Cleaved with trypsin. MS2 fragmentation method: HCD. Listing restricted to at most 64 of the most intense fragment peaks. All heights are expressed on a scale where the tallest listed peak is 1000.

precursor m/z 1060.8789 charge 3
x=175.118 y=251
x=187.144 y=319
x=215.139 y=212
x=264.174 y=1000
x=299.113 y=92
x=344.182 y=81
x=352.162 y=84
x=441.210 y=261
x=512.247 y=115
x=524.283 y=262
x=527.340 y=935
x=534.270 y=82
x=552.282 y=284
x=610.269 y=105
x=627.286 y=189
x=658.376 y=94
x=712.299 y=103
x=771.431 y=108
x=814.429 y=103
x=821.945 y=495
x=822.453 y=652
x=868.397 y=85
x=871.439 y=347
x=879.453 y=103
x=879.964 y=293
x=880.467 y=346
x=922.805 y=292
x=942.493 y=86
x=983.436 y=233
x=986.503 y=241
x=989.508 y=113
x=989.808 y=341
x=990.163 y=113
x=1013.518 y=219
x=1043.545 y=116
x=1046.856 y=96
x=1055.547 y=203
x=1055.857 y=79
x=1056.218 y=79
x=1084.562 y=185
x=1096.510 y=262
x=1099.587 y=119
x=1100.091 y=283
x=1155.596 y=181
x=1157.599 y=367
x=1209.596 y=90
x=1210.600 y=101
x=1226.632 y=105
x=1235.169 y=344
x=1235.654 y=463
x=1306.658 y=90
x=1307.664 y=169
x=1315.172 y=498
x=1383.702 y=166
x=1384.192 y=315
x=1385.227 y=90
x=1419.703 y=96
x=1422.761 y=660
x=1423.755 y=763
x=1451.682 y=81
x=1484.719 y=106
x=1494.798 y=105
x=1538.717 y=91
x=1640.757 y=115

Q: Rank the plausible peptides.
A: {"TLEAHC(+57.02)GVDLIVDDTPEAVVISGFDPVRR": "high, 90%"}

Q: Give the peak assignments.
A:
175.12: y1+
187.14: a2+
215.14: b2+
264.17: y4++
344.18: b3+
524.28: a5+
527.34: y4+
534.27: b5-H2O+
552.28: b5+
658.38: y12++
712.30: b6+
771.43: y14++
821.95: y15++
822.45: y15++ isotope
868.40: b8+
879.45: y16++
983.44: b9+
986.50: y18++
1096.51: b10+
1099.59: y20++
1100.09: y20++ isotope
1209.60: b11+
1210.60: b11+ isotope
1226.63: y23-NH3++
1235.17: y23++
1306.66: y24-NH3++
1315.17: y24++
1383.70: y25++
1538.72: b14+

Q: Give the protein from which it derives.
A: Ribonuclease Y 1 (rny1, Q6MNQ3, Bdellovibrio bacteriovorus), residues 236 to 264.